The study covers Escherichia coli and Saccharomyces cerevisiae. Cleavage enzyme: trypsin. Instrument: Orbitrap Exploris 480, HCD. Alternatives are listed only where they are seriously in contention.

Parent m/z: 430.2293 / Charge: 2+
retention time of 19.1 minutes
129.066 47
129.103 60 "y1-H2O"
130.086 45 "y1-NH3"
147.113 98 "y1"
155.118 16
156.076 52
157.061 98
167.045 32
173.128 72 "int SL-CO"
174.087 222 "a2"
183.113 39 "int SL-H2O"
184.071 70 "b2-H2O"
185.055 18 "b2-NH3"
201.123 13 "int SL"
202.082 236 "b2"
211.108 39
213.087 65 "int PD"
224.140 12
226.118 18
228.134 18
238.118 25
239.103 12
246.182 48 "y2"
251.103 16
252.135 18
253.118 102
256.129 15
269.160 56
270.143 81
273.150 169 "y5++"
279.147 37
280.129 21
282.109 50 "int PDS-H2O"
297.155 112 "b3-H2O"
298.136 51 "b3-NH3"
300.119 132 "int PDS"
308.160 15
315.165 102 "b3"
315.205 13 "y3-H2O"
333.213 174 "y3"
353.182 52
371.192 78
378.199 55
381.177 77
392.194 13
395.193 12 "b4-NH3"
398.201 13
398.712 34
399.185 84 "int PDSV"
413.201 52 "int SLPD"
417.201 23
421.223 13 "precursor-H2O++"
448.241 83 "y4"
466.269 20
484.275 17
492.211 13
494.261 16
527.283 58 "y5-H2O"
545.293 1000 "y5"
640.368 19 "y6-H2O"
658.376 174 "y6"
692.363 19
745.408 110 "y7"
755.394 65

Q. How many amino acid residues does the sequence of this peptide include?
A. 8 residues long.

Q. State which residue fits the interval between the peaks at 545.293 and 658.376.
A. That is a gap of 113.083, so it matches leucine or isoleucine (L/I) (residue mass 113.084).

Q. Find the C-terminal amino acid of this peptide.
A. Lysine (K)

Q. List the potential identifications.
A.
1. NSLPDSVK 0.99

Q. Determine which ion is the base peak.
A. Assignment for m/z 545.293: y5, i.e. the last 5 residues (PDSVK), charge 1+.

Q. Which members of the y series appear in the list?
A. y1, y2, y3, y4, y5, y6 and y7.